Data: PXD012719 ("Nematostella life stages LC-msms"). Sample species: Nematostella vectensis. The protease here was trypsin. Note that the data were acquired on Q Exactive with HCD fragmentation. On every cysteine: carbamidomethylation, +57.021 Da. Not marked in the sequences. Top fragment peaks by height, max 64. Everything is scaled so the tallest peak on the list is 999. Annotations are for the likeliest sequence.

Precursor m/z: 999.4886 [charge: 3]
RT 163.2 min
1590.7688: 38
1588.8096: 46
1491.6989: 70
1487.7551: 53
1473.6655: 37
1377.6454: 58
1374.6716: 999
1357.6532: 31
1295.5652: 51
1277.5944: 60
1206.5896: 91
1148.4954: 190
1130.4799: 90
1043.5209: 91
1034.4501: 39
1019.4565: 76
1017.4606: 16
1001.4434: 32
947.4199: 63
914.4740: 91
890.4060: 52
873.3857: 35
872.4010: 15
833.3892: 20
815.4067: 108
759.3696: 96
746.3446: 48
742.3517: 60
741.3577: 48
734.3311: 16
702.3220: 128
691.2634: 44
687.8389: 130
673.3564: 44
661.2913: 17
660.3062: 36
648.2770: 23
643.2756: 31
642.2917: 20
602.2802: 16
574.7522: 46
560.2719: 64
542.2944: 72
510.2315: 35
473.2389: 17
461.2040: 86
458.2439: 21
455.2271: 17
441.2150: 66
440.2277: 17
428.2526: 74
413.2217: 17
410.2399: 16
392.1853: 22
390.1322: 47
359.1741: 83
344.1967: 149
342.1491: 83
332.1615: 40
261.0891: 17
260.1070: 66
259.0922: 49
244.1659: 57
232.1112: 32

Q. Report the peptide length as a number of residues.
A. Length: 26 residues.

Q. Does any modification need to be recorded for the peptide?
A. No reportable modification.

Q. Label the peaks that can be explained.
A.
y2: 244.1659
y4: 428.2526
y5: 542.2944
y6: 702.3220
y7: 815.4067
y8: 914.4740
y9: 1043.5209
y10: 1206.5896
y12: 1374.6716
y12^2: 687.8389
y13: 1487.7551
y14: 1588.8096
b2: 260.1070
b3: 359.1741
b4: 458.2439
b6: 660.3062
b7: 759.3696
b8: 890.4060
b9: 1019.4565
b10: 1148.4954
b11: 1295.5652
y4-H2O: 410.2399
y12-NH3: 1357.6532
b3-NH3: 342.1491
b4-H2O: 440.2277
b4-NH3: 441.2150
b6-H2O: 642.2917
b6-NH3: 643.2756
b7-H2O: 741.3577
b7-NH3: 742.3517
b8-H2O: 872.4010
b8-NH3: 873.3857
b9-H2O: 1001.4434
b10-H2O: 1130.4799
b13-H2O: 1491.6989
a2: 232.1112
EE internal: 259.0922
ME internal: 261.0891
PAY internal: 332.1615
MEE internal: 390.1322
PAYE internal: 461.2040
PAYEV internal: 560.2719
PAYEVL internal: 673.3564

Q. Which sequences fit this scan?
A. {"QMVVSDVMEEFLTIPAYEVLCNPSPK": "high, 99%"}

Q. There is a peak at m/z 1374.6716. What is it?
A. m/z 1374.6716: y12, the last 12 residues (PAYEVLCNPSPK), charge 1+.

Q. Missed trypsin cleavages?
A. Zero.